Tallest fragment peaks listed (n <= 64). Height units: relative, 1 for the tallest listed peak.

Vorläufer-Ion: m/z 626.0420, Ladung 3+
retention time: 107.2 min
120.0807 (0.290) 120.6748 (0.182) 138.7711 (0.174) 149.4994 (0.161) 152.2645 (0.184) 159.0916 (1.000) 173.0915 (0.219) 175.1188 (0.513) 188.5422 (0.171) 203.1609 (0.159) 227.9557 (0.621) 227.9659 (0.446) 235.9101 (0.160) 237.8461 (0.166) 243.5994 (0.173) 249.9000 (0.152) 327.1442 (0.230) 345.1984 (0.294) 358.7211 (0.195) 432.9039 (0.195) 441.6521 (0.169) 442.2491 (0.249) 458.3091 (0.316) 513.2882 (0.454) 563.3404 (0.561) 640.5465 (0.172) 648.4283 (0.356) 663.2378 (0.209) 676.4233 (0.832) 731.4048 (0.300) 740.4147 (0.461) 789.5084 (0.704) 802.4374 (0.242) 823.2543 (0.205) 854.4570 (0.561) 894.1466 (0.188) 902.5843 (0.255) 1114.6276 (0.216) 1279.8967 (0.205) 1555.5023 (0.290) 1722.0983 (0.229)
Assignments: 175.12 is y1+, 458.31 is y4+, 731.40 is y7+, 802.44 is y8+, 563.34 is b3+, 676.42 is b4+, 789.51 is b5+, 902.58 is b6+, 648.43 is a4+
Assignment: [+229.1629]-YLGLLLATASADGIIR
P(correct): 99%
Lower-ranked matches: none in contention
PTMs: a TMT 6/10/11-plex tag on the N-terminus
Formula: C83[13C]4H147N20[15N]O24
Bond coverage: 8 of 15
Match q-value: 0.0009
From protein: Nucleoporin seh1 (Nup44A, Q7K2X8)
Position in protein: 126-141
Order not fixed by the main ion series: Y1-G3, A7-T8, S10-D12, G13-I15

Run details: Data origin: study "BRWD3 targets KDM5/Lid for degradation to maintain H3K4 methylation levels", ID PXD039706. The sample derives from Drosophila melanogaster. Sample details: material: embryos; time: 18-24 h after egg laying; extract: anti-HA immunoprecipitation; mixed conditions: BRWD3-HA IP and Oregon-R control IP, 3 replicates each. Cleavage enzyme: trypsin. Setup: Orbitrap Fusion, HCD.